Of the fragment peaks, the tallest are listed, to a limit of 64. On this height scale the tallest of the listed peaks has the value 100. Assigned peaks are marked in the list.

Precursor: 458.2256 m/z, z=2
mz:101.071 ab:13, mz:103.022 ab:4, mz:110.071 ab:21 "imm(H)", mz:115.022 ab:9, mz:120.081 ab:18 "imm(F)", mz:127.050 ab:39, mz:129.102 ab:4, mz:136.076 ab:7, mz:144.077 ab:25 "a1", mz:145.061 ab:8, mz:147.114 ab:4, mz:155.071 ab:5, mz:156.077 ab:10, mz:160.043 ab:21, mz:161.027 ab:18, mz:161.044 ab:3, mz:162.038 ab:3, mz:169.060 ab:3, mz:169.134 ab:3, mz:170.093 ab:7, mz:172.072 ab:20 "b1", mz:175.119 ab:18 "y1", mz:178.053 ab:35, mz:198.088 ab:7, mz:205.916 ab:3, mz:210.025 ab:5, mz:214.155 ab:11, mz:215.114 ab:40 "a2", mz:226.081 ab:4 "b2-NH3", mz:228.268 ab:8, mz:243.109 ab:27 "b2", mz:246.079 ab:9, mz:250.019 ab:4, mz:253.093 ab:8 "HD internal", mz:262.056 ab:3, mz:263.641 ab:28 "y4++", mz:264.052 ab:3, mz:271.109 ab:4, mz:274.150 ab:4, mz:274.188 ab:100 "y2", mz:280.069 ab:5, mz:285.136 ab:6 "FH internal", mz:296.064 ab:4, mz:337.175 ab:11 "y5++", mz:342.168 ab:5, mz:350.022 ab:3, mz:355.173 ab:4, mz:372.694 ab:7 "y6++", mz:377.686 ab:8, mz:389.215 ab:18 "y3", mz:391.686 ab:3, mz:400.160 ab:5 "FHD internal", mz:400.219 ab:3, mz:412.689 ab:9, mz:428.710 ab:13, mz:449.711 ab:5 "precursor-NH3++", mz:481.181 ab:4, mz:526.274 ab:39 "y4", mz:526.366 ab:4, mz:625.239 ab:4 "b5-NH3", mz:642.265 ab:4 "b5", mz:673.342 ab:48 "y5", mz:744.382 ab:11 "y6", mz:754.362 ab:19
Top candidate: (cam)-NAFHDVR (85%)
Mods: carbamidomethylation on the N-terminus
Theoretical neutral mass: 914.4359 Da
Error: +0.9 ppm
Matched intensity: 58%
Backbone bonds with an ion: 6 of 6
Neutral mass: 914.437 Da
Residues the ladder does not order: none

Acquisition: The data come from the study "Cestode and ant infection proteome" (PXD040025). Sample organism: Temnothorax nylanderi. enzyme=trypsin. Instrument and fragmentation method: Q Exactive HF, HCD.